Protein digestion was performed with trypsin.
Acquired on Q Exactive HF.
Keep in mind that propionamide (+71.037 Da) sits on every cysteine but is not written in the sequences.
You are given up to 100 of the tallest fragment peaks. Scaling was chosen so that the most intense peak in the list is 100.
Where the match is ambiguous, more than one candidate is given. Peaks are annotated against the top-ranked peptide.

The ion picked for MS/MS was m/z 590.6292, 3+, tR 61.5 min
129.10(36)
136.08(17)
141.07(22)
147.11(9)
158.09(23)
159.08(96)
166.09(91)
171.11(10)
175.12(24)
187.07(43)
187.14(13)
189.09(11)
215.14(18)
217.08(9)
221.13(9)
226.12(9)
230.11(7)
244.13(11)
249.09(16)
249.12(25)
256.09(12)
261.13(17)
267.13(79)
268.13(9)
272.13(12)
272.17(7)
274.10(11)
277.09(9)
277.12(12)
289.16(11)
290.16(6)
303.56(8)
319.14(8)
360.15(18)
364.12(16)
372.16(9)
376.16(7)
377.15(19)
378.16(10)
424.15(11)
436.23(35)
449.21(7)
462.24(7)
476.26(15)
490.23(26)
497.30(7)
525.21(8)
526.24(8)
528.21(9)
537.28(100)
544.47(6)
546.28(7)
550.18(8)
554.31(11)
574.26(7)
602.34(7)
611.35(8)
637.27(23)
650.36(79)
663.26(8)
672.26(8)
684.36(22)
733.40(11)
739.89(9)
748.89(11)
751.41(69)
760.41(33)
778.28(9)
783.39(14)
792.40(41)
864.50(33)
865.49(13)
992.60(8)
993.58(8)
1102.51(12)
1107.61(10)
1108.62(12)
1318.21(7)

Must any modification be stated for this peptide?
Yes. The peptide carries the following: deamidation on N1 and oxidation on M5.

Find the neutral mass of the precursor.
1768.866 Da, found by subtracting 1.00728 from the m/z and multiplying the difference by 3.

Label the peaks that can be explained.
m/z 175.12: y1 +R
m/z 289.16: y2 +N
m/z 436.23: y3 +F
m/z 537.28: y4 +T
m/z 650.36: y5 +L
m/z 751.41: y6 +T
m/z 864.50: y7 +L
m/z 992.60: y8 +K
m/z 1107.61: y9 +D
m/z 554.31: y9^2
m/z 684.36: y11^2 +M(+15.99)I
m/z 748.89: y12^2 +E
m/z 792.40: y13^2 +S
m/z 187.07: b2 +N(+0.98)A
m/z 274.10: b3 +S
m/z 550.18: b5 +EM(+15.99)
m/z 663.26: b6 +I
m/z 778.28: b7 +D
m/z 158.09: y1-NH3
m/z 272.13: y2-NH3
m/z 733.40: y6-H2O
m/z 602.34: y10-NH3^2
m/z 739.89: y12-H2O^2
m/z 760.41: y13-CH4SO^2
m/z 783.39: y13-H2O^2
m/z 256.09: b3-H2O
m/z 1102.51: b10-H2O
m/z 159.08: a2
m/z 187.14: internal-LT-CO
m/z 189.09: internal-SE-CO
m/z 215.14: internal-LT
m/z 217.08: internal-SE
m/z 221.13: internal-TF-CO
m/z 244.13: internal-DK
m/z 249.09: internal-EM(+15.99)-CO
m/z 249.12: internal-TF
m/z 261.13: internal-M(+15.99)I
m/z 277.09: internal-EM(+15.99)
m/z 364.12: internal-SEM(+15.99)
m/z 376.16: internal-M(+15.99)ID
m/z 1108.62: y9 iso1

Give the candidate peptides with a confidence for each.
N(+0.98)ASEM(+15.99)IDKLTLTFNR
Posterior probability: 98%